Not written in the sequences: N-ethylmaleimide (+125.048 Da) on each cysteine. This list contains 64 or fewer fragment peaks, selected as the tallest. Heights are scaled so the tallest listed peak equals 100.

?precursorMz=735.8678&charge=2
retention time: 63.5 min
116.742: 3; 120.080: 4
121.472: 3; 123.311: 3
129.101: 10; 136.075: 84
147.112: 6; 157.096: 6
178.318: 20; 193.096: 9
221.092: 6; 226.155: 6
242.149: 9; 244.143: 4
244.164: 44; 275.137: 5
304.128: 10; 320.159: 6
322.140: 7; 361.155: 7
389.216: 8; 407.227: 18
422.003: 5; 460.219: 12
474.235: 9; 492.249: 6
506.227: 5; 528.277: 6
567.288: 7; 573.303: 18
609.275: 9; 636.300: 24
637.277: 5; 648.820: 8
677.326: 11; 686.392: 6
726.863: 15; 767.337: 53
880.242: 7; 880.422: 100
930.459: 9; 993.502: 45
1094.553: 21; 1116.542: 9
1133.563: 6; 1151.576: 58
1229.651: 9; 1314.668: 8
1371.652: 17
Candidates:
1) VGYGTILMNDYPK, probability 99%
Modified residues: none
Elemental formula: C67H103N15O20S
Error: -1.0 ppm
Bonds covered: 11 of 12
Neutral mass: 1469.721 Da
Peptide ends: one end was not made by the enzyme
Order not fixed by the main ion series: N9-D10
Peak assignments: [(147.112, "y(1)+"), (244.164, "y(2)+"), (407.227, "y(3)+"), (636.300, "y(5)+"), (767.337, "y(6)+"), (880.422, "y(7)+"), (993.502, "y(8)+"), (1094.553, "y(9)+"), (1151.576, "y(10)+"), (1371.652, "y(12)+"), (157.096, "b(2)+"), (320.159, "b(3)+"), (226.155, "y(2)-H2O+"), (389.216, "y(3)-H2O+"), (1133.563, "y(10)-H2O+"), (567.288, "y(10)-H2O++"), (648.820, "y(11)-H2O++"), (677.326, "y(12)-H2O++"), (460.219, "b(5)-H2O+"), (573.303, "b(6)-H2O+"), (686.392, "b(7)-H2O+"), (129.101, "a(2)+"), (726.863, "precursor-H2O++"), (193.096, "GY-CO internal"), (221.092, "GY internal"), (304.128, "YGT-H2O internal"), (322.140, "YGT internal"), (136.075, "Y immonium")]

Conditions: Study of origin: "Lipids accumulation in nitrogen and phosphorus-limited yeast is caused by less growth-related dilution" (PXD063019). The study covers Yarrowia lipolytica and Rhodotorula toruloides. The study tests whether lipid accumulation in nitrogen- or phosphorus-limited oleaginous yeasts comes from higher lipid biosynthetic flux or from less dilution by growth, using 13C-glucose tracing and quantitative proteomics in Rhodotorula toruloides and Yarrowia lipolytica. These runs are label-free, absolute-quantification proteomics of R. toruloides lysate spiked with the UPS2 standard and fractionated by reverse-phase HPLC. Sample details: strain: IFO0880; material: cells; method: label-free data-dependent acquisition, Orbitrap Fusion Lumos. Enzymatic digestion was performed using trypsin. Frag. method: HCD.